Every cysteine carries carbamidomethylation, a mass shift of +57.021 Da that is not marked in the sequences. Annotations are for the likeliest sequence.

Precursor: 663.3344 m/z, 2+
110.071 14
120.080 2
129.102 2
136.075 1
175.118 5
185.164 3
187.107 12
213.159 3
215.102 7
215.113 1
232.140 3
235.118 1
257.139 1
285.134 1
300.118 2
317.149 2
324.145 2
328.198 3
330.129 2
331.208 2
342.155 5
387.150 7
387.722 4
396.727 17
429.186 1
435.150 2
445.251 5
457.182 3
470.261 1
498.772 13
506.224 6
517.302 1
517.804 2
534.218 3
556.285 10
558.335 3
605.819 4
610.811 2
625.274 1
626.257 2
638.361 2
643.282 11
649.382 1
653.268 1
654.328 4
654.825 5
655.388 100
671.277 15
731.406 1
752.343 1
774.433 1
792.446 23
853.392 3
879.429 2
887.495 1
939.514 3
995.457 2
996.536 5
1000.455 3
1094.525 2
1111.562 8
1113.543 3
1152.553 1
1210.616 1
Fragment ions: {"655.388": "y6", "792.446": "y7", "396.727": "y7²⁺", "671.277": "b6", "110.071": "imm. H", "498.772": "y9²⁺", "187.107": "a2", "643.282": "a6", "556.285": "y10²⁺", "1111.562": "y10", "387.150": "b4", "215.102": "b2", "506.224": "a5", "445.251": "y4", "175.118": "y1", "654.825": "parent-NH3²⁺", "996.536": "y9", "342.155": "internal-GFH", "654.328": "parent-H2O²⁺", "605.819": "y11²⁺", "558.335": "y5", "457.182": "internal-DGFH", "534.218": "b5", "939.514": "y8", "232.140": "y2", "328.198": "y6²⁺", "1094.525": "b10", "120.080": "imm. F", "330.129": "b3", "995.457": "b9", "638.361": "y6-NH3", "331.208": "y3", "653.268": "b6-H2O", "285.134": "internal-FH", "235.118": "internal-HP", "470.261": "y8²⁺", "257.139": "internal-FH-CO", "215.113": "y2-NH3"}
Matches:
  DVDGFHPINVGR | very high, 99%
Chemical formula: C58H88N18O18 | Theoretical neutral mass: 1324.6524 Da | Bonds covered: 11 of 11 | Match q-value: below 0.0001 | Protein: Bifunctional protein FolD (folD, A0A0S3UI34) | Position in protein: 119-130 | Order not fixed by the main ion series: none

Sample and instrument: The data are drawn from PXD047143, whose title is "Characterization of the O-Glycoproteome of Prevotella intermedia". The sample originates from Prevotella intermedia ATCC 25611 = DSM 20706. The sample: strain: ATCC 25611. Proteolysis was carried out with trypsin. Recorded on Orbitrap Fusion Lumos.